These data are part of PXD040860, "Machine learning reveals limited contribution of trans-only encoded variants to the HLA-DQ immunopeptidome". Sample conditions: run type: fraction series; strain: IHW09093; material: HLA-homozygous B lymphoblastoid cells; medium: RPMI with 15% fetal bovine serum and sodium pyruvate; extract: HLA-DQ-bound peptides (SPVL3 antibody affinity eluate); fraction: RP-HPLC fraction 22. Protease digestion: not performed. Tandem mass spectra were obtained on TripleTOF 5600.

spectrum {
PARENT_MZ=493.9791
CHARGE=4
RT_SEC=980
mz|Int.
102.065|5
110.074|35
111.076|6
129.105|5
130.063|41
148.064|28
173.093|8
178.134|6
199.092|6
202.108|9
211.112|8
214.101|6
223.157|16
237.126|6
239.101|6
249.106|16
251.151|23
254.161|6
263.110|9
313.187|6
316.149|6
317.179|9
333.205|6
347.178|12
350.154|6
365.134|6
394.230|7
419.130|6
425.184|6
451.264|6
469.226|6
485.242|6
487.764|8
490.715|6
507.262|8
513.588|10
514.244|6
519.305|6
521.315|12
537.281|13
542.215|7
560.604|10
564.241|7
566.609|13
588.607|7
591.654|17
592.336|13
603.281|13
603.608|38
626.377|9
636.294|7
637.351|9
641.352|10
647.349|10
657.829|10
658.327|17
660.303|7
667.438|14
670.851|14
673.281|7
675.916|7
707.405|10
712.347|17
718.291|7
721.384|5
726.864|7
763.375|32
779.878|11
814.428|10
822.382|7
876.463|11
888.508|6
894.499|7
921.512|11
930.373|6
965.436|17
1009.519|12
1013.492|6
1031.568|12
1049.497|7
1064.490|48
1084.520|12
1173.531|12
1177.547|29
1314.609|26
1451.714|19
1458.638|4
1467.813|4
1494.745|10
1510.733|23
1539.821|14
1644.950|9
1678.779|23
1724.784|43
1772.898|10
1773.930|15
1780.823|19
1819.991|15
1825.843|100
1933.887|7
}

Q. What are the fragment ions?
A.
imm. H: 110.074
imm. H iso1: 111.076
y1: 148.064
a2: 223.157
y2: 249.106
b2: 251.151
b8^2: 507.262
b12^3: 513.588
b5: 641.352
b10^2: 657.829
b8: 1013.492
b10: 1314.609
b11: 1451.714
b13: 1724.784
b14: 1825.843

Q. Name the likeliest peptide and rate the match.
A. HLVQYRTDWDHSWTE, 99%

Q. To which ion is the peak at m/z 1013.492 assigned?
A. The m/z 1013.492 peak is b8, meaning the first 8 residues (HLVQYRTD), charge 1+.

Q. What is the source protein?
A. Cytokine receptor common subunit gamma (IL2RG, P31785), residues 185 to 199.

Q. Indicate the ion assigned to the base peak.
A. mz=1825.843; ion=b14; description=the first 14 residues (HLVQYRTDWDHSWT), charge 1+